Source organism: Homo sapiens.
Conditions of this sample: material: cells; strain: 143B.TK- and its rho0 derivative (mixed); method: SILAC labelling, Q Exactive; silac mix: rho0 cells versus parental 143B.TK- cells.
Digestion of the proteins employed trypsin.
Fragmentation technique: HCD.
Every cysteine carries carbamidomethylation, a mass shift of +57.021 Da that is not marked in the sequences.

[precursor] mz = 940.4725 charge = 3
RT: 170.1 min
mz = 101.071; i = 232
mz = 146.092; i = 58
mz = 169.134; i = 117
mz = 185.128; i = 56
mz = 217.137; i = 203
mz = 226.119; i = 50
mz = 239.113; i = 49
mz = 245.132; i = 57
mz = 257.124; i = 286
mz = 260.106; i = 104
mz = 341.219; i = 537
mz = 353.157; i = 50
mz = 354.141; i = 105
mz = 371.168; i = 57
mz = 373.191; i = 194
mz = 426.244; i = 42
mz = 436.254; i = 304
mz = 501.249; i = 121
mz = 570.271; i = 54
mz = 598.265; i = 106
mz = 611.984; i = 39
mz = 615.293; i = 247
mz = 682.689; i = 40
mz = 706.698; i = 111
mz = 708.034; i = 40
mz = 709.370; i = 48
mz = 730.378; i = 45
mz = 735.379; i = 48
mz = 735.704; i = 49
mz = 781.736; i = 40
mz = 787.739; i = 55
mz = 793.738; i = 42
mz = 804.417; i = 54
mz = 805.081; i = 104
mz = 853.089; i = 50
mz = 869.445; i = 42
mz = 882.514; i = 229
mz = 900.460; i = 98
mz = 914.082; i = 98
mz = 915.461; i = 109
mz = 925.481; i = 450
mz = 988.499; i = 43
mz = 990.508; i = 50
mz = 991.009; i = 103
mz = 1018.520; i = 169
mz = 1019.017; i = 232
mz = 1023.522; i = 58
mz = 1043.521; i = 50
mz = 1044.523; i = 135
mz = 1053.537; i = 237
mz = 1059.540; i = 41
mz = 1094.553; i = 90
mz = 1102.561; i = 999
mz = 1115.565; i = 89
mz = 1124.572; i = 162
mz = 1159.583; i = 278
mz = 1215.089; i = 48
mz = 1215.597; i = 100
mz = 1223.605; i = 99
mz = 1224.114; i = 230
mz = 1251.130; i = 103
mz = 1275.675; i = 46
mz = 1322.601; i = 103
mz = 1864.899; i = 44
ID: LMQQNPAGELEGFQAQGHPPSLFPPK with an M+1 precursor
Probability: 90%
Intensity explained: 62% | Bonds covered: 10 of 25 | Protein: Arginyl-tRNA--protein transferase 1 (ATE1, O95260) | Location: 220-245 | Residues the ladder does not order: L1-M2, P6-A7, G8-E9, L10-E11, G12-Q14, A15-H18, P19-F23, P24-K26
Peak labels:
101.071	imm Q
217.137	a2
226.119	internal-PAG
245.132	b2
257.124	internal-QQ
260.106	internal-MQ
341.219	y3
371.168	internal-QQN
373.191	b3
501.249	b4
598.265	b5-17
615.293	b5
804.417	y15^2
882.514	y8
925.481	y17^2
1018.520	y19^2
1019.017	y19^2 iso1
1102.561	y21^2
1159.583	y22^2
1215.089	y23-17^2
1215.597	y23-17^2 iso1
1223.605	y23^2
1224.114	y23^2 iso1
1275.675	y12